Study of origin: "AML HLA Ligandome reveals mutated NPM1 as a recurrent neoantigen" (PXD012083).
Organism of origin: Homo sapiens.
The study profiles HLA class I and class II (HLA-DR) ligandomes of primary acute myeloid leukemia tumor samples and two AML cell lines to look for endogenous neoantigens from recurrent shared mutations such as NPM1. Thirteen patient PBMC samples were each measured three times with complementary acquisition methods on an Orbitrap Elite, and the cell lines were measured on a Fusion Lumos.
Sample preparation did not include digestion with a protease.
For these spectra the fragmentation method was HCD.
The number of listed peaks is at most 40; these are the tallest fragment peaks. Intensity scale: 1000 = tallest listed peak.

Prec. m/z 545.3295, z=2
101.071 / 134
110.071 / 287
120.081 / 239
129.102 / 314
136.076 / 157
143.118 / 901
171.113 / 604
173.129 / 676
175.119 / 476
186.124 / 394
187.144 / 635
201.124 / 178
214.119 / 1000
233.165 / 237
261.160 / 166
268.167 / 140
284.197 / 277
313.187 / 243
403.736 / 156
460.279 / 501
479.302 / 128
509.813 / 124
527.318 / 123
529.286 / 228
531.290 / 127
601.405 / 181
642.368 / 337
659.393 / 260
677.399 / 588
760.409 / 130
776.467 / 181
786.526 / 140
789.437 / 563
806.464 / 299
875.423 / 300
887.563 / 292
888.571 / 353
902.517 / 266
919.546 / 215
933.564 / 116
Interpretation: AVIFINTRR (0.70) / AVIFLNTRR (0.30)
The sequence fits with Ile and with Leu.
Observed mass: 1088.644 Da
Ions assigned, taking the likeliest candidate:
101.071 / 134 ?
110.071 / 287 ?
120.081 / 239 imm F
129.102 / 314 ?
136.076 / 157 ?
143.118 / 901 a2+
171.113 / 604 b2+
173.129 / 676 ?
175.119 / 476 y1+
186.124 / 394 ?
187.144 / 635 ?
201.124 / 178 ?
214.119 / 1000 ?
233.165 / 237 IF-CO internal
261.160 / 166 IF internal
268.167 / 140 ?
284.197 / 277 b3+
313.187 / 243 ?
403.736 / 156 y6++
460.279 / 501 y7++
479.302 / 128 ?
509.813 / 124 y8++
527.318 / 123 ?
529.286 / 228 y4-NH3+
531.290 / 127 ?
601.405 / 181 ?
642.368 / 337 y5-NH3+
659.393 / 260 y5+
677.399 / 588 ?
760.409 / 130 ?
776.467 / 181 ?
786.526 / 140 ?
789.437 / 563 y6-NH3+
806.464 / 299 y6+
875.423 / 300 ?
887.563 / 292 ?
888.571 / 353 ?
902.517 / 266 y7-NH3+
919.546 / 215 y7+
933.564 / 116 ?